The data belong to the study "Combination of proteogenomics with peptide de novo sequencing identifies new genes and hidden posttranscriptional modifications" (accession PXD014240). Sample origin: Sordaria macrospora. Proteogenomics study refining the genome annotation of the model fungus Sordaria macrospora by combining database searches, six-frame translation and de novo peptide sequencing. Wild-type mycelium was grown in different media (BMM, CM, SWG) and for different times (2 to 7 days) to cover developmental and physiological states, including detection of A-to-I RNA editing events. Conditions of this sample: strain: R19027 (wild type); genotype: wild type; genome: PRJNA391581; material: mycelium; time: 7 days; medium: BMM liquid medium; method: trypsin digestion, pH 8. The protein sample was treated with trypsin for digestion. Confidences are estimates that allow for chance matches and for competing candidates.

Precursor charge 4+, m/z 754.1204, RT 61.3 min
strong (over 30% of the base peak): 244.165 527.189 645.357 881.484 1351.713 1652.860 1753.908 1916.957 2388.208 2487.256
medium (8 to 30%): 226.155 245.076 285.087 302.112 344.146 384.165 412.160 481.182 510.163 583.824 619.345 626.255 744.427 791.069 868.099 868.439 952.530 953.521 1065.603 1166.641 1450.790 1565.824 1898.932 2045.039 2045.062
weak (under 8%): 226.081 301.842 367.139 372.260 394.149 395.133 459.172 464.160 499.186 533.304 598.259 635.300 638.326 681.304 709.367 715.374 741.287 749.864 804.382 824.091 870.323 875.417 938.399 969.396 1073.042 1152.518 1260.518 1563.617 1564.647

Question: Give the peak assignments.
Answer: 244.165 is y2 +PK, 372.260 is y3 +K, 645.357 is y6 +GSE, 744.427 is y7 +V, 881.484 is y8 +H, 952.530 is y9 +A, 1065.603 is y10 +L, 533.304 is y10++, 1166.641 is y11 +T, 583.824 is y11++, 619.345 is y12++ +A, 1351.713 is y13 +N, 1450.790 is y14 +V, 1565.824 is y15 +D, 1652.860 is y16 +S, 1753.908 is y17 +T, 1916.957 is y18 +Y, 2045.062 is y19 +K, 715.374 is y20+++ +V, 2388.208 is y22 +DE, 2487.256 is y23 +V, 868.099 is y24+++ +D, 226.081 is b2 +(-17.03)-QN, 412.160 is b3 +W, 527.189 is b4 +D, 626.255 is b5 +V, 741.287 is b6 +D, 870.323 is b7 +E, 969.396 is b8 +V, 681.304 is b11++ +KYT, 226.155 is y2-H2O, 868.439 is y17-H2O++, 1898.932 is y18-H2O, 394.149 is b3-H2O, 395.133 is b3-NH3, 510.163 is b4-NH3, 384.165 is a3, 598.259 is a5, 749.864 is prec-NH3++++, 245.076 is int(DE), 302.112 is int(WD), 344.146 is int(VDE), 459.172 is int(DVDE)

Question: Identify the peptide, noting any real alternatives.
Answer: (-17.03)-QNWDVDEVKYTSDVNATLAHVGSEKPK
Reliability: 0.99

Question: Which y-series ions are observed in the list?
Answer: y2, y3, y6, y7, y8, y9, y10, y11, y12, y13, y14, y15, y16, y17, y18, y19, y20, y22, y23 and y24.